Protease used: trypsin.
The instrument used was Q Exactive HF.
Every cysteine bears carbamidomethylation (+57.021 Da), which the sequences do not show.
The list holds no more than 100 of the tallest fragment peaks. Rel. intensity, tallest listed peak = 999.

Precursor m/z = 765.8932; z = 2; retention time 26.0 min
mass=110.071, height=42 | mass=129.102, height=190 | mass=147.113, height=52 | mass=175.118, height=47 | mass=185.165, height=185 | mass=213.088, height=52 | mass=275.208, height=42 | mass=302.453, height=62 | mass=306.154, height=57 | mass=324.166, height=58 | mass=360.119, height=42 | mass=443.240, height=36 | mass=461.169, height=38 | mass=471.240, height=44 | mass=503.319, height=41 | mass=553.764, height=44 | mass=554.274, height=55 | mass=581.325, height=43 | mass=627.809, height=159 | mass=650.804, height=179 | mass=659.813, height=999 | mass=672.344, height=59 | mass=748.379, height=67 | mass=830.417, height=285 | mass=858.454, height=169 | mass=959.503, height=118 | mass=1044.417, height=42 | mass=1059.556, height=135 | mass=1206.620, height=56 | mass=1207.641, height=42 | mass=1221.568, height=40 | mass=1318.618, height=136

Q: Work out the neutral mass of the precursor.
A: It comes to 1529.772 Da, via (m/z − 1.00728) × 2.

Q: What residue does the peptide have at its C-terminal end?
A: K (lysine).

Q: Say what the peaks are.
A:
147.113  y1
275.208  y2
503.319  y4
858.454  y7
959.503  y8
1221.568  y10
1318.618  y11
659.813  y11++
129.102  y1-H2O
650.804  y11-H2O++
185.165  a2
213.088  PD internal
360.119  PDM(ox) internal
461.169  PDM(ox)T internal

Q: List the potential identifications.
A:
1) IVPDM(ox)TPEEVEKK, 0.99